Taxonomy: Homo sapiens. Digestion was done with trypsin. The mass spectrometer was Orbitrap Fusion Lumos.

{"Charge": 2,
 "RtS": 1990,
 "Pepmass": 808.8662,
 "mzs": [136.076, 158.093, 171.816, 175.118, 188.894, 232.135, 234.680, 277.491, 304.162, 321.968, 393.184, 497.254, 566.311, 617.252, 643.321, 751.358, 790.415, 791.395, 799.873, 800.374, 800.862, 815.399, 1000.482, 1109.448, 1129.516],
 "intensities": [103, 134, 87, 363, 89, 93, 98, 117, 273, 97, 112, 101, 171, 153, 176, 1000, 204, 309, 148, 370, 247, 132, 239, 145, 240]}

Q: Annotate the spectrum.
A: 175.118 is y1, 815.399 is y7, 1000.482 is y9, 1129.516 is y10, 643.321 is y11++, 751.358 is y13++, 617.252 is b5, 1109.448 is b10, 158.093 is y1-NH3, 799.873 is precursor-H2O++, 136.076 is immonium Y

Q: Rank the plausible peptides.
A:
1. DSEREGQGYSFVSR (confident)

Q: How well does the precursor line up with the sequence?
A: By calculation the m/z is 808.8686, which means an error of -3.0 ppm.

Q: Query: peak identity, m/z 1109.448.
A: The peak at m/z 1109.448 belongs to b10, i.e. the first 10 residues (DSEREGQGYS), charge 1+.

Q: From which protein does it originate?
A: MAGUK p55 subfamily member 2 (MPP2, Q14168), residues 415 to 428.

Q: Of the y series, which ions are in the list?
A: y1, y7, y9, y10, y11 and y13.